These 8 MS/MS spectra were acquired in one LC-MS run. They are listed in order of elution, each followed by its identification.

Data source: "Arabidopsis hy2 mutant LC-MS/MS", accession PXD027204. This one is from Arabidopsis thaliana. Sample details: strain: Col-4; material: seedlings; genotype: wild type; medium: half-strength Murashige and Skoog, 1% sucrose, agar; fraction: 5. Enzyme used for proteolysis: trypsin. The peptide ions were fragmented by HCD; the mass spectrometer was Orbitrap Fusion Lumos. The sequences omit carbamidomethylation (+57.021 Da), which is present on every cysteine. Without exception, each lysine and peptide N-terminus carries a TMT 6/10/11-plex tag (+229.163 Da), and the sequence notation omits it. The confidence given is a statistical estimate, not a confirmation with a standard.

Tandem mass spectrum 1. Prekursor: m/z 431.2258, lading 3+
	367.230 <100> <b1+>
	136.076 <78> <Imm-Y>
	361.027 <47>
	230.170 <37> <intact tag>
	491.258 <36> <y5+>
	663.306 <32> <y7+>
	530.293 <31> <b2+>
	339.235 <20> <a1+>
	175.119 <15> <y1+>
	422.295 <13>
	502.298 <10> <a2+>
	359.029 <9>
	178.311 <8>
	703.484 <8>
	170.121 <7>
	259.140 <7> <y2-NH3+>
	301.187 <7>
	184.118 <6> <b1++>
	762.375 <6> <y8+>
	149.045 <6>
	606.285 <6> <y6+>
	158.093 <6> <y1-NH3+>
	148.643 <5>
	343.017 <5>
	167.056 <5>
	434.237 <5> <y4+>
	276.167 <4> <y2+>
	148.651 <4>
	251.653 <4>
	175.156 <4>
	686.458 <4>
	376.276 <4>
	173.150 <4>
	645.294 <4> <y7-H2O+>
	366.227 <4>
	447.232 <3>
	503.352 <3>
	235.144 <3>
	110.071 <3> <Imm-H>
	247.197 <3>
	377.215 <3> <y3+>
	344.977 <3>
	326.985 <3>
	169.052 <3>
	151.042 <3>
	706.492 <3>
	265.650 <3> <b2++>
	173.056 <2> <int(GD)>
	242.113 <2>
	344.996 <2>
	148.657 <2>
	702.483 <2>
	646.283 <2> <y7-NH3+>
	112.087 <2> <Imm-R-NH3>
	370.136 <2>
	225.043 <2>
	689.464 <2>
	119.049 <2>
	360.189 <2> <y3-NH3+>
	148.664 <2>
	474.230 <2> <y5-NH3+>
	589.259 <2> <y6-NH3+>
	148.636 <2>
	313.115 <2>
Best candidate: HYVGDGGTTR
Conf.: 99%

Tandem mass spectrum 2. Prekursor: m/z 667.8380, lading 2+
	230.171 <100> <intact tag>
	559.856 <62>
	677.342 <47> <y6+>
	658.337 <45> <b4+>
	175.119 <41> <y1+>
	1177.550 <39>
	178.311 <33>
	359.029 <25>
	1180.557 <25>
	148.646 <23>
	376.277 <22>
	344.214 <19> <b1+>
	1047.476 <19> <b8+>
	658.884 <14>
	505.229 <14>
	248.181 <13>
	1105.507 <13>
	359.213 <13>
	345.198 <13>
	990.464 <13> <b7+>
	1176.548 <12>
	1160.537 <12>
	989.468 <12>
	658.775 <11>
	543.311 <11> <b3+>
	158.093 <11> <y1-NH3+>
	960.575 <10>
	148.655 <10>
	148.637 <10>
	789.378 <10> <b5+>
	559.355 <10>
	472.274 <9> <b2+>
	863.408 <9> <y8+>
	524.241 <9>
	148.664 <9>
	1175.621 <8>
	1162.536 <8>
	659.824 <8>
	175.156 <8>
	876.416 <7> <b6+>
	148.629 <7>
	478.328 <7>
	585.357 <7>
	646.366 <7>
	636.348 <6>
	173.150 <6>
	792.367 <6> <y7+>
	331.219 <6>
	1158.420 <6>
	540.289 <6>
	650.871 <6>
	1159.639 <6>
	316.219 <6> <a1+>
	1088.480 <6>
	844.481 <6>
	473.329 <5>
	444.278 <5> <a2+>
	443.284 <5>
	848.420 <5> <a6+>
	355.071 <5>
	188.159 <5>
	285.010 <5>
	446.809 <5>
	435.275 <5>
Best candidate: NQADMSNGLR
Conf.: 99%

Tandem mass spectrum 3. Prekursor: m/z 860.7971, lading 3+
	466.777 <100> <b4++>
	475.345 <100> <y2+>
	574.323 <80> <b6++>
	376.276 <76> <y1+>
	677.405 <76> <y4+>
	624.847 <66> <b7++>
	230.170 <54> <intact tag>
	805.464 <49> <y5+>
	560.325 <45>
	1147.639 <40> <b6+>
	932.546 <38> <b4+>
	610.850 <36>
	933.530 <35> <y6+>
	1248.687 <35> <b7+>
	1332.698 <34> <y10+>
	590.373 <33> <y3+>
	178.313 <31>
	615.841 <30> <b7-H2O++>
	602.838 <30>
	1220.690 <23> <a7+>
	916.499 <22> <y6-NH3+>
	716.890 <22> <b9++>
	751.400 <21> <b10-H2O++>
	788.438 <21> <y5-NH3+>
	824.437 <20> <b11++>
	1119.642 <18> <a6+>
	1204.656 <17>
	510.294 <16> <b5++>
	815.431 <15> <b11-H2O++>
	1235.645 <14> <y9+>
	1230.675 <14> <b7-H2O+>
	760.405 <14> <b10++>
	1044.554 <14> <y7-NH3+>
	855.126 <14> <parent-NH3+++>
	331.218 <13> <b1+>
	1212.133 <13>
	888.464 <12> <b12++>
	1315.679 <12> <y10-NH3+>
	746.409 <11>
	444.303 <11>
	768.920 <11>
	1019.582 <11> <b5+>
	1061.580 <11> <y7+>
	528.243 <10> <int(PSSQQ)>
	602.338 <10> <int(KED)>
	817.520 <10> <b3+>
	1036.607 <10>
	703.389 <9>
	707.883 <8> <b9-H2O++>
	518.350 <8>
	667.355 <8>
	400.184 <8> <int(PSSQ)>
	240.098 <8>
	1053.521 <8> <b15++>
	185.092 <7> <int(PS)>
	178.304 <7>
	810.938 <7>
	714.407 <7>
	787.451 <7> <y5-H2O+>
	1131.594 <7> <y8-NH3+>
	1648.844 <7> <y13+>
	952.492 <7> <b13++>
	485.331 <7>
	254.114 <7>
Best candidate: TKEDSQTPSSQQQSDVK
Conf.: 99%

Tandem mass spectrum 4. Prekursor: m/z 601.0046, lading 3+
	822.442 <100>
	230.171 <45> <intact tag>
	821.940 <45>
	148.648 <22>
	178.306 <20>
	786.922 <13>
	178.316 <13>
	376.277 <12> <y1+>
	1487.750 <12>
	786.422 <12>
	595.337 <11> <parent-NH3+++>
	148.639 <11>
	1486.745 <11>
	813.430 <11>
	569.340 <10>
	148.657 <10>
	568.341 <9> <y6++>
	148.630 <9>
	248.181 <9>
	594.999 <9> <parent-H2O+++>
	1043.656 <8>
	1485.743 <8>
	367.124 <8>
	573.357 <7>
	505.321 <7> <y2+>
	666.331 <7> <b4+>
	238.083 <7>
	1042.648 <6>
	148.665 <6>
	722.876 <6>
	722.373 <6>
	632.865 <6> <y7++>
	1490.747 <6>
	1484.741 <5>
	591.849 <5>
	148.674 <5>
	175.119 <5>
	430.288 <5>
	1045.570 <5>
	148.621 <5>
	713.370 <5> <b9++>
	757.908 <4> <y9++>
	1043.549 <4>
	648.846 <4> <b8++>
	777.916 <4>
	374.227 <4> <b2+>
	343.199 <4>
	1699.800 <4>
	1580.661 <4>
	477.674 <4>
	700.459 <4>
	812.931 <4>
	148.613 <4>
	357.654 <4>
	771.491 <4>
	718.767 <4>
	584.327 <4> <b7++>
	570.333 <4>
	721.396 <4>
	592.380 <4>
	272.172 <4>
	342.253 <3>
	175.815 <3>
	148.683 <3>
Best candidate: GSYEGSKEEK
Conf.: 90%

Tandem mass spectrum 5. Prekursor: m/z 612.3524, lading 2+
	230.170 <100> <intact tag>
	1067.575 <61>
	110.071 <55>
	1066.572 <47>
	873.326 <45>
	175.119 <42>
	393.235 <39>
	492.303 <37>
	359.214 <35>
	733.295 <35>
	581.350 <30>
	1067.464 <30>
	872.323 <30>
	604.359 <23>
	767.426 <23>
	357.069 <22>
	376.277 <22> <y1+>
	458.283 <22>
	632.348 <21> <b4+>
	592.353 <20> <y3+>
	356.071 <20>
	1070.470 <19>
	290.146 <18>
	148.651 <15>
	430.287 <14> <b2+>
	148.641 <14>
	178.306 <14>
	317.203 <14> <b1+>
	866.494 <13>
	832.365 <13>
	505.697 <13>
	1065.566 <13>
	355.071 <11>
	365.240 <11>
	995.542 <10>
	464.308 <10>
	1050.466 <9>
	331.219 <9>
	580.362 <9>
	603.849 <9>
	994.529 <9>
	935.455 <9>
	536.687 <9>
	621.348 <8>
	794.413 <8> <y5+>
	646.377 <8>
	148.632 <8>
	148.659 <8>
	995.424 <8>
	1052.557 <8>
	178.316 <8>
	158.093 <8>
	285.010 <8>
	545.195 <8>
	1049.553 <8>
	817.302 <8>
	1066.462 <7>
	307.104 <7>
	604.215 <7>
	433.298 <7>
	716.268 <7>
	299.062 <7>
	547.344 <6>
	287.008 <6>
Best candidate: SLSDSEK
Conf.: 90%
Probable co-eluting peptide: YVPGCEDR (2+), giving y1+ (175.119), y2+ (290.146), b2+ (492.303), b4+ (646.377), y6+ (733.295), y7+ (832.365), b6+ (935.455)

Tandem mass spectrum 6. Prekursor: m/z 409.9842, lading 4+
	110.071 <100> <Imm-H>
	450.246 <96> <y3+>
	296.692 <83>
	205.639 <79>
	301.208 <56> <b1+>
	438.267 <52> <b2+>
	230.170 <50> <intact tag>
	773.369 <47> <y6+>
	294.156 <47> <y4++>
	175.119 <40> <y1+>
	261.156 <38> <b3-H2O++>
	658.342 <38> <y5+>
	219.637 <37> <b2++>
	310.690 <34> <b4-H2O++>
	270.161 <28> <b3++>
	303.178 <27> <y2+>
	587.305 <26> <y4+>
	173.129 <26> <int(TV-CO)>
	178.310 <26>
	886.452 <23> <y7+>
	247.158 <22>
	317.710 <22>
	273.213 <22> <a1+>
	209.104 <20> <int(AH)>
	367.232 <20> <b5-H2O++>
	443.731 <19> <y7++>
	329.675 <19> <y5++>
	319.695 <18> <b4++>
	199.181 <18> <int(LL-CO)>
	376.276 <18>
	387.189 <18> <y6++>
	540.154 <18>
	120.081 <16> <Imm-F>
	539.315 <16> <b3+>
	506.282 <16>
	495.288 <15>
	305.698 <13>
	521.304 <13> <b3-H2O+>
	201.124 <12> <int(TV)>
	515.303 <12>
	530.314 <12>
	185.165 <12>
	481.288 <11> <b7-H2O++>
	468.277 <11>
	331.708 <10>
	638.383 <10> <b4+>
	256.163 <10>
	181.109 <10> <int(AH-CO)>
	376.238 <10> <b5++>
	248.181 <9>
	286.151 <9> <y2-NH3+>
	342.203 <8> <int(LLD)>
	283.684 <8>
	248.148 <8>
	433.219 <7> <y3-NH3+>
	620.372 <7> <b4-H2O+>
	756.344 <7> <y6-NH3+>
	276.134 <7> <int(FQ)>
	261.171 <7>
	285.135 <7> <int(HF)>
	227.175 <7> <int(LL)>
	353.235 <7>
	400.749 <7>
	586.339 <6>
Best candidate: AHTVLLDAHFQR
Conf.: 99%

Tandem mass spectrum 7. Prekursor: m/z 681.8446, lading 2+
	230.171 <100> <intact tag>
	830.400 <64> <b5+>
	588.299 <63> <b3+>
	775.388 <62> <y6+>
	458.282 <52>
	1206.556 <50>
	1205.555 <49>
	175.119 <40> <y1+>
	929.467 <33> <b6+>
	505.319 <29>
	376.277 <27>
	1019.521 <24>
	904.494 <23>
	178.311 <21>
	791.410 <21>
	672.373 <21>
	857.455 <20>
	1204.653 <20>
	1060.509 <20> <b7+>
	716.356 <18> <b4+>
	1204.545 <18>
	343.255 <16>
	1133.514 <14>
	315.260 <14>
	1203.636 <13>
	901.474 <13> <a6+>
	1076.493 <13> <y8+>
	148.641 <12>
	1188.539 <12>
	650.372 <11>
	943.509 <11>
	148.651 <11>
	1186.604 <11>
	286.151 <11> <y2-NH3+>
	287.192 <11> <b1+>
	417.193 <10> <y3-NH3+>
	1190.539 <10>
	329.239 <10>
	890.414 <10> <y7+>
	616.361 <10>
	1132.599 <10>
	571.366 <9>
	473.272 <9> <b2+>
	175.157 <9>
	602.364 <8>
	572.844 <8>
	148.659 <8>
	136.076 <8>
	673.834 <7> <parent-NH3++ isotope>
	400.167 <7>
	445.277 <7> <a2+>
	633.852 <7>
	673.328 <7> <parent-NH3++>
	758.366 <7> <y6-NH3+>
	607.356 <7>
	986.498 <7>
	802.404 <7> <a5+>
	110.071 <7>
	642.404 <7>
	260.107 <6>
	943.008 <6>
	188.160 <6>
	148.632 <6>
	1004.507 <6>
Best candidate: GWDQNVMQR
Conf.: 99%

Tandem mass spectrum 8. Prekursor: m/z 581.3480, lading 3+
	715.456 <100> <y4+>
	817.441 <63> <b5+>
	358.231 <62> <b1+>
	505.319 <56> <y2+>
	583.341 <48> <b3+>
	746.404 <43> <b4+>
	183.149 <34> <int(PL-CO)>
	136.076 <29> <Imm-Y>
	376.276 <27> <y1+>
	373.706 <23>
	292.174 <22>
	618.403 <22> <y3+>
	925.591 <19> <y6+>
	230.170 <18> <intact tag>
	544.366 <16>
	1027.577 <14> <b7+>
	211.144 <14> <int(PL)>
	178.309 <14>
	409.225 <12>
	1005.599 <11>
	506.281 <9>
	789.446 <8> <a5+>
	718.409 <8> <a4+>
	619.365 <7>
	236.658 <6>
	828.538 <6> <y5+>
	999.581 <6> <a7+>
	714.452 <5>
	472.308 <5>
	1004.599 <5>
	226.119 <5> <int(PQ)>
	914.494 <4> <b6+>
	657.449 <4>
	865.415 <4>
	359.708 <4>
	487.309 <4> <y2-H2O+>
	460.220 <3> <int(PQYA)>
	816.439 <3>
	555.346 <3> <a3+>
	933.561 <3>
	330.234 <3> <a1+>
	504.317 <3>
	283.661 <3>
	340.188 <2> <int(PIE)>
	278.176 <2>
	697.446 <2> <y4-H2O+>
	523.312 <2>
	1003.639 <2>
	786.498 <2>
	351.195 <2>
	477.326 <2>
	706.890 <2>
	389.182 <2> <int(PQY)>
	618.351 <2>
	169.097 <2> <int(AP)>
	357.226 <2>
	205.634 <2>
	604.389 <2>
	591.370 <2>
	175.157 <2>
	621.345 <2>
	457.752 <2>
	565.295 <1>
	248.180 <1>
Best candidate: QPQYAPLPIEK
Conf.: 99%